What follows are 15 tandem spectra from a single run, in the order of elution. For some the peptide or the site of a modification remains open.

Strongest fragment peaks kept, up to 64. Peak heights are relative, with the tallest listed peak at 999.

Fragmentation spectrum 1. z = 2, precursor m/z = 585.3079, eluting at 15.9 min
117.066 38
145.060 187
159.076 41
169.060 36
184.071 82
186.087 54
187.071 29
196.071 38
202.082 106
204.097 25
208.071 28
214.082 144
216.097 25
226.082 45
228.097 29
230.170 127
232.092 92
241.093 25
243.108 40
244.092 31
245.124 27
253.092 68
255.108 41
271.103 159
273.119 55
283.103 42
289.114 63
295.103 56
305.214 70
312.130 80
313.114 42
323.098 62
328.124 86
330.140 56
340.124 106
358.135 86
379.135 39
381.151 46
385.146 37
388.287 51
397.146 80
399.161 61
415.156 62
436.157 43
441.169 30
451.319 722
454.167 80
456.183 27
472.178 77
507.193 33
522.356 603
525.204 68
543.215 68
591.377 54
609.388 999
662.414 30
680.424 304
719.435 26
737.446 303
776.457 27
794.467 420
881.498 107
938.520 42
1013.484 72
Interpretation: SGSGSGGASAK[TMTpro]
Conf.: 99%
Bonds covered: 9 of 10
Fragment assignments: 117.066 (a2), 145.060 (b2), 159.076 (int. AS), 184.071 (int. GSG-H2O), 186.087 (int. GGA), 202.082 (int. GSG), 204.097 (a3), 214.082 (b3-H2O), 216.097 (int. GAS), 232.092 (b3), 271.103 (b4-H2O), 273.119 (int. SGGA), 289.114 (b4), 305.214 (cleaved tag), 358.135 (b5-H2O), 415.156 (b6-H2O), 451.319 (y1), 472.178 (b7-H2O), 522.356 (y2), 543.215 (b8-H2O), 591.377 (y3-H2O), 609.388 (y3), 662.414 (y4-H2O), 680.424 (y4), 719.435 (y5-H2O), 737.446 (y5), 776.457 (y6-H2O), 794.467 (y6), 881.498 (y7), 938.520 (y8)

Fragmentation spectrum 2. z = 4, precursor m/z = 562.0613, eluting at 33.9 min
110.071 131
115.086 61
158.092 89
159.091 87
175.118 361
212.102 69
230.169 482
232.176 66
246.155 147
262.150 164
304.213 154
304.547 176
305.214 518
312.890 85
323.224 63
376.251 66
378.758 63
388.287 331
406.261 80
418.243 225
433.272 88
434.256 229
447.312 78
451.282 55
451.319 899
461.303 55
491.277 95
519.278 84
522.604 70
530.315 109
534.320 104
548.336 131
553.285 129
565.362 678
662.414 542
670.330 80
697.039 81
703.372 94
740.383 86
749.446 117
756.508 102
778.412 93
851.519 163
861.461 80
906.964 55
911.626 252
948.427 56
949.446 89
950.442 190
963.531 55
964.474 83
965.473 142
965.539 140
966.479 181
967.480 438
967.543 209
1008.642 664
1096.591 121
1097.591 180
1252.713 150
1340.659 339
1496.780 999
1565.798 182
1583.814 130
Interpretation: [TMTpro]-K[TMTpro]RN[Deamidated]EDEDSPNK[TMTpro]
Conf.: 98%
Bonds covered: 7 of 10
Fragment assignments: 305.214 (cleaved tag), 418.243 (b5+++), 447.312 (b2++), 451.319 (y1), 548.336 (y2-NH3), 565.362 (y2), 662.414 (y3), 740.383 (b7-NH3++), 749.446 (y4), 1008.642 (b3), 1252.713 (b5), 1496.780 (b7), 1565.798 (b8-H2O), 1583.814 (b8)

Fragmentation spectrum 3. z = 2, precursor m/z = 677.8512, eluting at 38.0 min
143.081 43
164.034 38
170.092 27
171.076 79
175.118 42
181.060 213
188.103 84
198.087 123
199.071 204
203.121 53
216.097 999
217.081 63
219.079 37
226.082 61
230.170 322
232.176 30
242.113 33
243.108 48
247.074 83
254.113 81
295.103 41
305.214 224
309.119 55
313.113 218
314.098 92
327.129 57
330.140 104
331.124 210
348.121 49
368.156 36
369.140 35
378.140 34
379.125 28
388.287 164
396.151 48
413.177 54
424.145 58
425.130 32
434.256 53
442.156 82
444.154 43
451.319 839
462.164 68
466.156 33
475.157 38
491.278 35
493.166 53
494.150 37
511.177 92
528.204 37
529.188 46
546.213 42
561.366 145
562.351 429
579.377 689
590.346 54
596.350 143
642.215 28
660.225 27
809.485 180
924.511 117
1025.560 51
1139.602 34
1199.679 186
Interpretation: SQNTDMVQK[TMTpro]
Conf.: 99%
Bonds covered: 6 of 8
Fragment assignments: 188.103 (a2), 198.087 (b2-H2O), 199.071 (b2-NH3), 216.097 (b2), 217.081 (int. TD), 219.079 (int. DM-CO), 243.108 (int. QN), 247.074 (int. DM), 305.214 (cleaved tag), 313.113 (b3-NH3), 330.140 (b3), 331.124 (int. NTD), 348.121 (int. TDM), 413.177 (b4-H2O), 451.319 (y1), 462.164 (int. NTDM), 528.204 (b5-H2O), 529.188 (b5-NH3), 546.213 (b5), 561.366 (y2-H2O), 562.351 (y2-NH3), 579.377 (y2), 660.225 (b6-NH3), 809.485 (y4), 924.511 (y5), 1025.560 (y6), 1139.602 (y7)

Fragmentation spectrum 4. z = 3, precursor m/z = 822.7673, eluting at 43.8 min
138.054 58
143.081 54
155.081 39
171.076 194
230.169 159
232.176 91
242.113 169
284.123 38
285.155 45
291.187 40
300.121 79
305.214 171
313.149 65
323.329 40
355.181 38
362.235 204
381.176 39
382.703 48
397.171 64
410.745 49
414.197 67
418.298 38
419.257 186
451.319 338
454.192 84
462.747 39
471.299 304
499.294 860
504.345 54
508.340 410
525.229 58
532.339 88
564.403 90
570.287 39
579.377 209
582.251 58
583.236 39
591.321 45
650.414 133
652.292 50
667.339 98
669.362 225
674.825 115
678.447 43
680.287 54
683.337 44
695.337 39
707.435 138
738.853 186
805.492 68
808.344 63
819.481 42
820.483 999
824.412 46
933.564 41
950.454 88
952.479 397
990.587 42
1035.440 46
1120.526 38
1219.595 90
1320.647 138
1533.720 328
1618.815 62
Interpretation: [TMTpro]-GHP[Oxidation]GP[Oxidation]P[Oxidation]GPP[Oxidation]GEQGLP[Oxidation]GAAGK[TMTpro]
Conf.: 70%
Fragment assignments: 143.081 (int. AA), 155.081 (int. GP), 171.076 (int. P[Oxidation]G), 242.113 (int. P[Oxidation]GA), 284.123 (int. P[Oxidation]GP[Oxidation]), 300.121 (int. P[Oxidation]GE), 305.214 (cleaved tag), 313.149 (int. P[Oxidation]GAA), 362.235 (b1), 381.176 (int. P[Oxidation]P[Oxidation]GP), 382.703 (b5-H2O++), 397.171 (int. P[Oxidation]GP[Oxidation]P[Oxidation]), 410.745 (y6++), 451.319 (y1), 454.192 (int. P[Oxidation]GP[Oxidation]P[Oxidation]G), 471.299 (a2), 499.294 (b2), 508.340 (y2), 525.229 (int. PP[Oxidation]GEQ), 579.377 (y3), 582.251 (int. PP[Oxidation]GEQG), 650.414 (y4), 669.362 (b4), 674.825 (b11++), 707.435 (y5), 738.853 (b12++), 820.483 (y6), 933.564 (y7), 952.479 (b7), 990.587 (y8), 1219.595 (b10), 1533.720 (b13)

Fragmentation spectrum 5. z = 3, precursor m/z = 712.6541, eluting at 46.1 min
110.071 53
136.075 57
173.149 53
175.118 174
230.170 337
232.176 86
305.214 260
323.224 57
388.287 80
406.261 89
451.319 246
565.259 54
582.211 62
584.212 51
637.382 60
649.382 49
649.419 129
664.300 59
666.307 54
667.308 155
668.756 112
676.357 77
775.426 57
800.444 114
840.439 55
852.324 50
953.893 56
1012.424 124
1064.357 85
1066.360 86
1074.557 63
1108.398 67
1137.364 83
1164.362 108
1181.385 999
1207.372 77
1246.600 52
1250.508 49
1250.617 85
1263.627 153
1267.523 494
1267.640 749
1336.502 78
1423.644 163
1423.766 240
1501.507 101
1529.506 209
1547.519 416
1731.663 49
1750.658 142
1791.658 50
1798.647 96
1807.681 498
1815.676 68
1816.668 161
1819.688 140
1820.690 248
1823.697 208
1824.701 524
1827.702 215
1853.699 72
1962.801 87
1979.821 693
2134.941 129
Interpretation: [TMTpro]-TC[Carbamidomethyl]NC[Carbamidomethyl]ETEDYGEK[TMTpro] and a sodium ion in place of a proton (+21.982 Da), position not fixed by the fragments
Conf.: 40%
Fragment assignments: 136.075 (immonium Y), 305.214 (cleaved tag), 406.261 (b1), 451.319 (y1), 637.382 (y3), 800.444 (y4), 1336.502 (b8)

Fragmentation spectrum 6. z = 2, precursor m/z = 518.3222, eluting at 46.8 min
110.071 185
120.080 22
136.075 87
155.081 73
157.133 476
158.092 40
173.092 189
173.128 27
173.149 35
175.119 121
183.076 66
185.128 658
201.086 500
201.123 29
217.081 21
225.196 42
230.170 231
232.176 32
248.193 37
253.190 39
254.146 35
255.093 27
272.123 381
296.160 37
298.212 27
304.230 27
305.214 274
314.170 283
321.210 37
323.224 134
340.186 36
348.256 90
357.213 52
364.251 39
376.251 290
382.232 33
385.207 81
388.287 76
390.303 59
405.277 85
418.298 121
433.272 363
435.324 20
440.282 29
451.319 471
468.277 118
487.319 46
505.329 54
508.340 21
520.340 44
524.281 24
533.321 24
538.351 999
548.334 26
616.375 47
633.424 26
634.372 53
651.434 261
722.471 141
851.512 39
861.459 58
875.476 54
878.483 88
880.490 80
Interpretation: IAEALSK[TMTpro]
Conf.: 98%
Bonds covered: 5 of 6
Fragment assignments: 157.133 (a2), 173.092 (int. AE-CO), 173.128 (int. LS-CO), 183.076 (int. AE-H2O), 185.128 (b2), 201.086 (int. AE), 201.123 (int. LS), 272.123 (int. AEA), 296.160 (b3-H2O), 305.214 (cleaved tag), 314.170 (b3), 357.213 (a4), 385.207 (b4), 451.319 (y1), 520.340 (y2-H2O), 538.351 (y2), 633.424 (y3-H2O), 651.434 (y3), 722.471 (y4), 851.512 (y5)

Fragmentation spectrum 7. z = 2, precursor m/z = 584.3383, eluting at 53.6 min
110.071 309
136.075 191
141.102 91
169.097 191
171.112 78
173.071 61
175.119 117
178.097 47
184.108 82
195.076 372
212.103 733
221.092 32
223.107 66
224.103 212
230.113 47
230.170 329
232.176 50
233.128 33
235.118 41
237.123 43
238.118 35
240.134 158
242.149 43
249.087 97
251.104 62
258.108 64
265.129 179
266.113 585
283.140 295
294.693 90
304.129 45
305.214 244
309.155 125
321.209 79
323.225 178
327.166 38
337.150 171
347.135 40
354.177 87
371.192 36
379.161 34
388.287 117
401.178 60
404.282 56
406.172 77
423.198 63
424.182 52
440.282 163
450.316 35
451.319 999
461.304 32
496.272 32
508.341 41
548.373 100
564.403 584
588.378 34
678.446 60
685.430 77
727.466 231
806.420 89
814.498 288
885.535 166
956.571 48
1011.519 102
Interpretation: NPAASYLK[TMTpro]
Conf.: 99%
Bonds covered: 6 of 7
Fragment assignments: 136.075 (immonium Y), 141.102 (int. PA-CO), 169.097 (int. PA), 184.108 (a2), 195.076 (b2-NH3), 212.103 (b2), 223.107 (int. SY-CO), 230.113 (int. AAS), 240.134 (int. PAA), 251.104 (int. SY), 265.129 (b3-H2O), 266.113 (b3-NH3), 283.140 (b3), 305.214 (cleaved tag), 327.166 (int. PAAS), 337.150 (b4-NH3), 354.177 (b4), 423.198 (b5-H2O), 424.182 (b5-NH3), 451.319 (y1), 564.403 (y2), 727.466 (y3), 814.498 (y4), 885.535 (y5), 956.571 (y6)

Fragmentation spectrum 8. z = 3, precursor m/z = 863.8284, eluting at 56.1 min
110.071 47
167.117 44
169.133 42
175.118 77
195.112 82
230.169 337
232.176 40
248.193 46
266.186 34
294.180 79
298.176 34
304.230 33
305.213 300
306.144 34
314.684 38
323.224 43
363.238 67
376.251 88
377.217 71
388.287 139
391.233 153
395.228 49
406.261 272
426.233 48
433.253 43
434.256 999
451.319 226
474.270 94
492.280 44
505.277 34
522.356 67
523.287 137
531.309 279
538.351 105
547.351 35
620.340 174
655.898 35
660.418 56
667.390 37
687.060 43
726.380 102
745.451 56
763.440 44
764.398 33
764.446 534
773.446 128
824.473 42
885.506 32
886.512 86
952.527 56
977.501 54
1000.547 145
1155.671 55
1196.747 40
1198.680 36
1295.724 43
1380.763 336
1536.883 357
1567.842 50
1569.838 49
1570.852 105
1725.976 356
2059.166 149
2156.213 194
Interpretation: [TMTpro]-EPPPVTQPENK[TMTpro]PESK[TMTpro]
Conf.: 99%
Bonds covered: 9 of 14
Fragment assignments: 167.117 (int. PP-CO), 195.112 (int. PP), 294.180 (int. PPV), 298.176 (int. PVT), 305.213 (cleaved tag), 391.233 (int. PPPV), 395.228 (int. PPVT), 406.261 (a1), 426.233 (int. PVTQ), 434.256 (b1), 451.319 (y1), 492.280 (int. PPPVT), 523.287 (int. PPVTQ), 531.309 (b2), 538.351 (y2), 547.351 (int. NK[TMTpro]), 620.340 (int. PPPVTQ), 655.898 (y6++), 667.390 (y3), 687.060 (y13+++), 764.446 (y4), 773.446 (int. PENK[TMTpro]), 1196.747 (y5), 1536.883 (y8), 2059.166 (y13), 2156.213 (y14)

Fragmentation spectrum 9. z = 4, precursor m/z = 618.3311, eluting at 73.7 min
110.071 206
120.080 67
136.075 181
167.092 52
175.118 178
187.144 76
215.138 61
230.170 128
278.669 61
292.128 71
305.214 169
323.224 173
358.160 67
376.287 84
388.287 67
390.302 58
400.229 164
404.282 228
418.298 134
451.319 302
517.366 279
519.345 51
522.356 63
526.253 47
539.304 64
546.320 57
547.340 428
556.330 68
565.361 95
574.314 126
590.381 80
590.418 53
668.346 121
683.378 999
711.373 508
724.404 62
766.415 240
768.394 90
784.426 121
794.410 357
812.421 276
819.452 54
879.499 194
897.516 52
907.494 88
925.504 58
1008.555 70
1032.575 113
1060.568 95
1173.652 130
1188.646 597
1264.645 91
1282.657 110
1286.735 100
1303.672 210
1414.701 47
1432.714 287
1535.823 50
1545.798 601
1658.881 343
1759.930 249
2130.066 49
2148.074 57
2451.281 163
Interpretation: [TMTpro]-Q[Ammonia-loss]TGHTLLEDYQIVERPQR
Conf.: 70%
Fragment assignments: 110.071 (immonium H), 136.075 (immonium Y), 175.118 (y1), 187.144 (int. TL-CO), 215.138 (int. TL), 278.669 (y4++), 292.128 (int. YQ), 305.214 (cleaved tag), 358.160 (int. LED), 400.229 (y3), 539.304 (y4-NH3), 546.320 (a3), 556.330 (y4), 574.314 (b3), 668.346 (y5-NH3), 683.378 (a4), 711.373 (b4), 784.426 (a5), 794.410 (b5-H2O), 812.421 (b5), 897.516 (y7), 907.494 (b6-H2O), 925.504 (b6), 1008.555 (y8-NH3), 1188.646 (y9), 1264.645 (b9-H2O), 1282.657 (b9), 1303.672 (y10), 1414.701 (y11-H2O), 1432.714 (y11), 1545.798 (y12), 1658.881 (y13), 1759.930 (y14)

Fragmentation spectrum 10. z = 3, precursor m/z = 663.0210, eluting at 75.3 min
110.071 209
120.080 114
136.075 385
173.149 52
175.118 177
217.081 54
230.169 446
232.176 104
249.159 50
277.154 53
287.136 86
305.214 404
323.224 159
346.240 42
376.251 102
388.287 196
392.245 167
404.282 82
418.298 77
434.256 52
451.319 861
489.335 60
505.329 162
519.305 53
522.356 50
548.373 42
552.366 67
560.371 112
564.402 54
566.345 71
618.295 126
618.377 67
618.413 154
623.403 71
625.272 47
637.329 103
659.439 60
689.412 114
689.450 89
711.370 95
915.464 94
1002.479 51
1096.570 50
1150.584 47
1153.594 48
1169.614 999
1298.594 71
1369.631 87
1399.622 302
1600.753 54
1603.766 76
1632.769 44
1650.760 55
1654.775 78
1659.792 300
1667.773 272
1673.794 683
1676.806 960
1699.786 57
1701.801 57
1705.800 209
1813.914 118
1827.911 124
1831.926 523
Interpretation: [TMTpro]-SLIASEEEYSTK[TMTpro] plus a sodium ion in place of a proton (+21.982 Da), site not determined
Conf.: 90%
Fragment assignments: 136.075 (immonium Y), 305.214 (cleaved tag), 392.245 (b1), 451.319 (y1), 505.329 (b2), 552.366 (y2), 618.413 (b3), 689.450 (b4), 1298.594 (y8), 1369.631 (y9)

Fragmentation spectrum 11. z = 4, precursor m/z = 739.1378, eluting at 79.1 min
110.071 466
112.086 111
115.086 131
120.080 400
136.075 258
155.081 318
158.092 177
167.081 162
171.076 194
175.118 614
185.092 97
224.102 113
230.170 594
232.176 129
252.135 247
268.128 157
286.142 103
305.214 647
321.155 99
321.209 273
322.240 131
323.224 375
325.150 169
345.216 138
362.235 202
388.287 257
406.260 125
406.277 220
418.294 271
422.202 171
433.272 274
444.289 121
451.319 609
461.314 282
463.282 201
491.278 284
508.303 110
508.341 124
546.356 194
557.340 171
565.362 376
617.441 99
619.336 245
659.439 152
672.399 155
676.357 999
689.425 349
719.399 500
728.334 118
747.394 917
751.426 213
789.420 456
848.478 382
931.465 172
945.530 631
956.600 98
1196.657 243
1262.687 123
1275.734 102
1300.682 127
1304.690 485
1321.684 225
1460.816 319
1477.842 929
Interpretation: [TMTpro]-GEQGAP[Oxidation]GPSGFQGLPGPPGPPGEGGK[TMTpro]
Conf.: 15%
Alternatives: [TMTpro]-GEQGAPGPSGFQGLP[Oxidation]GPPGPPGEGGK[TMTpro] - 15%; [TMTpro]-GEQGAPGPSGFQGLPGPP[Oxidation]GPPGEGGK[TMTpro] - 5%
Fragment assignments for the leading candidate: 120.080 (immonium F), 252.135 (int. PGP), 268.128 (int. P[Oxidation]GP), 305.214 (cleaved tag), 362.235 (b1), 451.319 (y1), 463.282 (a2), 491.278 (b2), 508.341 (y2), 565.362 (y3), 619.336 (b3), 676.357 (b4), 719.399 (a5), 747.394 (b5), 751.426 (y5), 848.478 (y6), 945.530 (y7), 1196.657 (y10)

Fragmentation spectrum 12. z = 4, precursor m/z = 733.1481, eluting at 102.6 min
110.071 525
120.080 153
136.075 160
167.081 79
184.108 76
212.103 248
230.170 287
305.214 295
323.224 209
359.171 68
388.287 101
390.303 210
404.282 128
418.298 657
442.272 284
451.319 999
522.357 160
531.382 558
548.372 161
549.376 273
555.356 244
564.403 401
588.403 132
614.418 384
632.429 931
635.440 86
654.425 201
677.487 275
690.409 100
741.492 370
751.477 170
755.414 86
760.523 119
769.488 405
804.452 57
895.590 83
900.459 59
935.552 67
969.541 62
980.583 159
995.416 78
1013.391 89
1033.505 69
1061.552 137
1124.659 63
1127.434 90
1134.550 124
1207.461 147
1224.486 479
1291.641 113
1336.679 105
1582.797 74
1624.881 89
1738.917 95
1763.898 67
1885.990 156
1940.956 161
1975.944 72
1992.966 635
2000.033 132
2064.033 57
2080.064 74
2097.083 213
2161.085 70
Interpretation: [TMTpro]-IITHPNFNGNTLDNDIM[Oxidation]LIK[TMTpro], carrying a sodium ion in place of a proton (+21.982 Da) at an undetermined site
Conf.: 90%
Fragment assignments: 110.071 (immonium H), 120.080 (immonium F), 184.108 (int. PN-CO), 212.103 (int. PN), 305.214 (cleaved tag), 359.171 (int. PNF), 390.303 (a1), 418.298 (b1), 451.319 (y1), 531.382 (b2), 564.403 (y2), 614.418 (b3-H2O), 632.429 (b3), 677.487 (y3), 741.492 (a4), 751.477 (b4-H2O), 760.523 (y4-CH4SO), 769.488 (b4), 980.583 (b6), 1624.881 (y12-CH4SO), 1738.917 (y13-CH4SO), 1763.898 (b13), 1885.990 (y14-CH4SO), 1975.944 (b15-NH3), 1992.966 (b15), 2000.033 (y15-CH4SO), 2064.033 (y15), 2097.083 (y16-CH4SO), 2161.085 (y16)

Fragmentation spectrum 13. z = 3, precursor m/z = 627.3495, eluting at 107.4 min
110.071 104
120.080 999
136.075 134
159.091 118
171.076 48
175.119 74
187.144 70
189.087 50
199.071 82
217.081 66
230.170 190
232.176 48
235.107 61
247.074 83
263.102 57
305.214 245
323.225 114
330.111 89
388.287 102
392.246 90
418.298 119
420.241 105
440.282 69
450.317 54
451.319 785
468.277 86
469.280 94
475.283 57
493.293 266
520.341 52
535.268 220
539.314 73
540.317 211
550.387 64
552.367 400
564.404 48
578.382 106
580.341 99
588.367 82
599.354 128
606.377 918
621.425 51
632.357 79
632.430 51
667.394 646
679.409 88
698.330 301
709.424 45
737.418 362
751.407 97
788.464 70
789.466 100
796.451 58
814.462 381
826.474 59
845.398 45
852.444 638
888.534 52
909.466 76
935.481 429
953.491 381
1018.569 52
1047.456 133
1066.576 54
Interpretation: [TMTpro]-STLMDTLFN[Deamidated]TK[TMTpro]
Conf.: 99%
Bonds covered: 10 of 10
Fragment assignments: 120.080 (immonium F), 189.087 (int. DT-CO), 199.071 (int. DT-H2O), 217.081 (int. DT), 235.107 (int. FN[Deamidated]-CO), 247.074 (int. MD), 263.102 (int. FN[Deamidated]), 305.214 (cleaved tag), 392.246 (b1), 451.319 (y1), 475.283 (b2-H2O), 493.293 (b2), 552.367 (y2), 578.382 (a3), 588.367 (b3-H2O), 606.377 (b3), 667.394 (y3), 709.424 (a4), 737.418 (b4), 796.451 (y4-H2O), 814.462 (y4), 852.444 (b5), 935.481 (b6-H2O), 953.491 (b6), 1066.576 (b7)

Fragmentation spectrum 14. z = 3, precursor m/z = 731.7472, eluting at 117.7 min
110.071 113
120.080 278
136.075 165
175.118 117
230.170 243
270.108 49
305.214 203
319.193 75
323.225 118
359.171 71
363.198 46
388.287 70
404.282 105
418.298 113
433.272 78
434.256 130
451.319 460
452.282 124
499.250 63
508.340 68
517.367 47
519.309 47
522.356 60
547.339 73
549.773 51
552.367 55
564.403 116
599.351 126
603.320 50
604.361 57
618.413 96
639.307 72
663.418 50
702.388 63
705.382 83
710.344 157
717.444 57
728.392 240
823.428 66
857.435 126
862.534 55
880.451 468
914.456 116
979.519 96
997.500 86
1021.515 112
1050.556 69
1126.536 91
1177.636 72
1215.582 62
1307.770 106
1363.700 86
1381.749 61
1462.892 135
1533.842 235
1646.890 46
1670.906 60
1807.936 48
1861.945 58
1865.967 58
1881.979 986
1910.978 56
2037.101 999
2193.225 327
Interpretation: [TMTpro]-EIGLLADEIEIYGK[TMTpro] with a sodium ion in place of a proton (+21.982 Da); the site is not settled
Conf.: 40%
Fragment assignments: 136.075 (immonium Y), 305.214 (cleaved tag), 434.256 (b1), 451.319 (y1), 508.340 (y2), 547.339 (b2), 604.361 (b3), 717.444 (b4), 1177.636 (y7), 1363.700 (y9), 1646.890 (y12), 2193.225 (precursor)

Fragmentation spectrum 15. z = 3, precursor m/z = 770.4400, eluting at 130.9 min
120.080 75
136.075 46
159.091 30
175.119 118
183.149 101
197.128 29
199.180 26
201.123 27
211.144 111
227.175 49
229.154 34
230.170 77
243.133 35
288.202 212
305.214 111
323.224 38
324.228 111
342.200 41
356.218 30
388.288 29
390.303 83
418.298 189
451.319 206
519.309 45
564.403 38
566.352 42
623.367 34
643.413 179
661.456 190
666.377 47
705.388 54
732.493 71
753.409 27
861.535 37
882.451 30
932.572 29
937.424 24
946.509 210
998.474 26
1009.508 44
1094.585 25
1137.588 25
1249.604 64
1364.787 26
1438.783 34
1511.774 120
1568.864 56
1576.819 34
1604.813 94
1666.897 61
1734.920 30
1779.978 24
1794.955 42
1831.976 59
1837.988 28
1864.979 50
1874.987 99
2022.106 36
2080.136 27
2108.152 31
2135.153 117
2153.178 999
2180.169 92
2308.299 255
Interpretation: [TMTpro]-IPPESTLIFNIDLLEIR, carrying a sodium ion in place of a proton (+21.982 Da) at an undetermined site
Conf.: 90%
Fragment assignments: 120.080 (immonium F), 175.119 (y1), 288.202 (y2), 305.214 (cleaved tag), 342.200 (int. IDL), 356.218 (int. LLE), 390.303 (a1), 418.298 (b1), 623.367 (y10++), 643.413 (y5), 946.509 (y16++), 1438.783 (b10), 1666.897 (b12), 1779.978 (b13), 1794.955 (y15), 1874.987 (y16-NH3), 2022.106 (b15)

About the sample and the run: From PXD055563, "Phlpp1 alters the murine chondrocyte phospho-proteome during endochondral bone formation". Sampled organism(s): Mus musculus. Sample details: material: chondrocytes; extract: total protein (unenriched); fraction: 12. The digestion used trypsin. What were the spectra measured on? Orbitrap Fusion Lumos.